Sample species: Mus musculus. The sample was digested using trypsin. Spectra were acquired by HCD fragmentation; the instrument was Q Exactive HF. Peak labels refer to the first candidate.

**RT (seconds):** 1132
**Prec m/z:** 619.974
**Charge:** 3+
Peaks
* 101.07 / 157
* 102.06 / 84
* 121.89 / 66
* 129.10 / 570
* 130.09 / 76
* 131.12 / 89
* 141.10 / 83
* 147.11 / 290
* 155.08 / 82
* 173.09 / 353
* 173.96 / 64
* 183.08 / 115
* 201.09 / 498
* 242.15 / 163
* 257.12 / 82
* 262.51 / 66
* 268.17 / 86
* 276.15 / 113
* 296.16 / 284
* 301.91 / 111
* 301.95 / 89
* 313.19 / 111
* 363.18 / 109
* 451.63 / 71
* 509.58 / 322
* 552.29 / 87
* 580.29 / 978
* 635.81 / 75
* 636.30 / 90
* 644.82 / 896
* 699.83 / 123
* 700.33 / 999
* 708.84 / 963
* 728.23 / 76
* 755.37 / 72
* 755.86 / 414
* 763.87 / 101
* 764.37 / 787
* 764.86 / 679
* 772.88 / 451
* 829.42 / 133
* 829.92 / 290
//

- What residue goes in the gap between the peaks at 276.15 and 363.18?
  The distance between the peaks is 87.03, which fits the residue mass of serine (S), 87.03.

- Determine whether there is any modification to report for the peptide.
  Nope.

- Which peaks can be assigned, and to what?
  700.33 = y13-NH3++ | 580.29 = y11++ | 708.84 = y13++ | 644.82 = y12++ | 129.10 = y1-H2O | 201.09 = b2 | 772.88 = y14++ | 173.09 = a2 | 147.11 = y1 | 296.16 = b3-H2O | 242.15 = LQ internal | 101.07 = imm Q | 829.42 = y15++ | 699.83 = y13-H2O++ | 183.08 = b2-H2O | 276.15 = y2 | 313.19 = ALQ internal | 363.18 = y3 | 763.87 = y14-H2O++ | 636.30 = y12-NH3++ | 102.06 = a1 | 257.12 = QQ internal | 130.09 = y1-NH3 | 635.81 = y12-H2O++

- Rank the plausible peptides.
  EALQQEGGQQRQAASEK
Conf.: 99%